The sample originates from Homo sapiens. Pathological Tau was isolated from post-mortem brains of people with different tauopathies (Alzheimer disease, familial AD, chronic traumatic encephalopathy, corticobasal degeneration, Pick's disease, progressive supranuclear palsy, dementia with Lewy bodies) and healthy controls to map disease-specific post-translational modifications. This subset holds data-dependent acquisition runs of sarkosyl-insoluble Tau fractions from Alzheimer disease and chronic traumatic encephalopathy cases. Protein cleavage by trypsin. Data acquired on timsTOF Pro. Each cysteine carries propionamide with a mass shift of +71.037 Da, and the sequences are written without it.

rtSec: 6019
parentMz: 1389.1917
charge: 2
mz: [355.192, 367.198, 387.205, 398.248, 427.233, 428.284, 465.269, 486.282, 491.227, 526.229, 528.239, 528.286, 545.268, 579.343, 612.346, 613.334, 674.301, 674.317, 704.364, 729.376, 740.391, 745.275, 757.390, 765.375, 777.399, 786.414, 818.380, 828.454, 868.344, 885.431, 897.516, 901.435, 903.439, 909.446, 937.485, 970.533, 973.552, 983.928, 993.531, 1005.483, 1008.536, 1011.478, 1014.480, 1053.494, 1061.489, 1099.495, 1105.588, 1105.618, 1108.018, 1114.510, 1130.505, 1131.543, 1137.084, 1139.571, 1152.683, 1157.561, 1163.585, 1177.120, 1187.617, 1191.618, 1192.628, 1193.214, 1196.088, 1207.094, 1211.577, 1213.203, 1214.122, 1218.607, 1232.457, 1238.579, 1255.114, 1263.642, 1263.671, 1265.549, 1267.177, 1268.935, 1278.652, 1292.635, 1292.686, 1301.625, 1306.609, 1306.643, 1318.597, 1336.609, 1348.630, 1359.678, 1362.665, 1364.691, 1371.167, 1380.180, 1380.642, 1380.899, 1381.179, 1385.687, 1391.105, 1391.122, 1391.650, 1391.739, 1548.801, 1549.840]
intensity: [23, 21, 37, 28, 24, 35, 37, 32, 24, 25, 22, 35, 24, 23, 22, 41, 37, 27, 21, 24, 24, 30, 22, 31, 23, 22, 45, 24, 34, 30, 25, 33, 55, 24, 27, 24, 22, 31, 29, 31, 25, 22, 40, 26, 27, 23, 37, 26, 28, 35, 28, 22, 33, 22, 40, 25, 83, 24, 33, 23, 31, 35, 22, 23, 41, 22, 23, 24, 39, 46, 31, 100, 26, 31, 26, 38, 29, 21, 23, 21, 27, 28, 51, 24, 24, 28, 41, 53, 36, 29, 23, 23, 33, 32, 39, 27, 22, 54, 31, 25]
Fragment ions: y4 = 465.269, y5 +F = 612.346, y13 = 1364.691, y15 +AL = 1548.801, y23++ = 1196.088, b3 +LSW = 387.205, b5 +GT = 545.268, b6 +E = 674.317, b8 +NL = 901.435, b10 +DN = 1130.505, b25++ = 1306.643, b11-H2O = 1211.577, parent-H2O++ = 1380.180
Rank 1: LSWGTENLDNVALSSSPIHSGFLVSF, probability 70%